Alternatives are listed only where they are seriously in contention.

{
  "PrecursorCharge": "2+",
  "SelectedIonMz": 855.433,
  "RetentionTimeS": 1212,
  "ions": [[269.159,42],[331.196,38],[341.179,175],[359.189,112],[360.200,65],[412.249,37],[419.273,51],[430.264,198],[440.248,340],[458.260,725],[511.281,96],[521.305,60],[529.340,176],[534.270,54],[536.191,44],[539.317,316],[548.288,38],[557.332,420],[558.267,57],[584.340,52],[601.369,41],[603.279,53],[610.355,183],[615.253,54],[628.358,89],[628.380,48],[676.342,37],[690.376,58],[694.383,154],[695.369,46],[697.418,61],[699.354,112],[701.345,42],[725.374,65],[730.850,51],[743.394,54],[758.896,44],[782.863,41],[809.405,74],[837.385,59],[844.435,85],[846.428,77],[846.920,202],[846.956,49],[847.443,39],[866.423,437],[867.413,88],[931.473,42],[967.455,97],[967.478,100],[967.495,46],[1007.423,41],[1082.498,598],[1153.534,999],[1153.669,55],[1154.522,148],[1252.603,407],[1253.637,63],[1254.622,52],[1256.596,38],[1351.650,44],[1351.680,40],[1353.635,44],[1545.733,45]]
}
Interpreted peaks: y6 = 694.383, y7 +D = 809.405, y8 +G = 866.423, y9 +T = 967.478, y10 +D = 1082.498, y11 +A = 1153.534, y12 +V = 1252.603, y13 +V = 1351.680, y13^2+ = 676.342, b4 = 359.189, b5 +V = 458.260, b6 +V = 557.332, b7 +A = 628.358, b8 +D = 743.394, b9 +T = 844.435, b4-H2O = 341.179, b5-H2O = 440.248, b6-H2O = 539.317, b7-H2O = 610.355, b8-H2O = 725.374, b16-H2O = 1545.733, a4 = 331.196, a5 = 430.264, parent-H2O^2+ = 846.428, parent-NH3^2+ = 846.920
Interpretation: TGTVVVADTGDFESIAK
Confidence in the match: confident, 99%
Bond coverage: 8 of 16; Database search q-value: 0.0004; Protein: Transaldolase (DAPK24_023870, A0AAV5R3E3)

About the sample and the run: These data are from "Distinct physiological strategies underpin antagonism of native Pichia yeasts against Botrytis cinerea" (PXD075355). The study covers Pichia kudriavzevii and Pichia kluyveri. Sample conditions: material: cells from culture; treatment: mono-culture. Digestion was done with trypsin. Instrument for these spectra: timsTOF Pro.